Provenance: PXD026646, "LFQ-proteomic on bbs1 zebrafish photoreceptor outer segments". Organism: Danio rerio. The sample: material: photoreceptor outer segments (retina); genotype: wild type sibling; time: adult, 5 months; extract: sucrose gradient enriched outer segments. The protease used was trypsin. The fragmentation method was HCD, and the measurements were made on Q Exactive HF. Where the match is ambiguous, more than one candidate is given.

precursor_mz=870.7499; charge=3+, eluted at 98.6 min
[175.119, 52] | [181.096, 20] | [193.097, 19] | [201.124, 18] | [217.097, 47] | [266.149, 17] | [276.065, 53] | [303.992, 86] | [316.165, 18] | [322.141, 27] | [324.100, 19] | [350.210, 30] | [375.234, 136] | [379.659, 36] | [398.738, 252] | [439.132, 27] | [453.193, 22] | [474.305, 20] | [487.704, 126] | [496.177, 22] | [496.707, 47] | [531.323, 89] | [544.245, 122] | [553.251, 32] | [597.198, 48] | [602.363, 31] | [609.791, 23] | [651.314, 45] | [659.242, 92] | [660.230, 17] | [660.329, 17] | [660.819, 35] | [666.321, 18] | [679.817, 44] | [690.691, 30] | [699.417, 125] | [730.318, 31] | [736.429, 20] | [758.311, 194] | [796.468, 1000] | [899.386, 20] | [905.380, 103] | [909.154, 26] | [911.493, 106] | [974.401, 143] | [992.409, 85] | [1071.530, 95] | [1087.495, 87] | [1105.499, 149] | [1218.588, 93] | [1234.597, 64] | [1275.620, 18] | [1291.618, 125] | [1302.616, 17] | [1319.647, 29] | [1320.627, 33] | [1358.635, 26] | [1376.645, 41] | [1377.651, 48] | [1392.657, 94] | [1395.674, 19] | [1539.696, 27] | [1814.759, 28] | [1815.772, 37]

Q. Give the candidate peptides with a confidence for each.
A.
  HGGEDYVFSLLTGYC[+57.0215]DPPAGVSLR (confidence 0.99)

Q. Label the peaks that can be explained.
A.
175.119 → y1+
201.124 → internal-SL
266.149 → internal-PPA
276.065 → internal-C[+57.0215]D
322.141 → internal-TGY
324.100 → internal-YC[+57.0215]
350.210 → y7++
375.234 → y3+
379.659 → b7++
398.738 → y8++
439.132 → internal-YC[+57.0215]D
453.193 → b8++
474.305 → y4+
487.704 → b9-H2O++
496.177 → b5+
496.707 → b9++
531.323 → y5+
544.245 → b10-H2O++
553.251 → b10++
602.363 → y6+
609.791 → b11++
651.314 → b12-H2O++
659.242 → b6+
660.329 → b12++
679.817 → b13-H2O++
699.417 → y7+
730.318 → a7+
758.311 → b7+
796.468 → y8+
905.380 → b8+
911.493 → y9+
974.401 → b9-H2O+
992.409 → b9+
1071.530 → y10+
1087.495 → b10-H2O+
1105.499 → b10+
1218.588 → b11+
1234.597 → y11+
1291.618 → y12+
1319.647 → b12+
1358.635 → b13-H2O+
1376.645 → b13+
1377.651 → b13+ M+1
1392.657 → y13+
1539.696 → b14+
1814.759 → b16+
1815.772 → b16+ M+1

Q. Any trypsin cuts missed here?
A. No.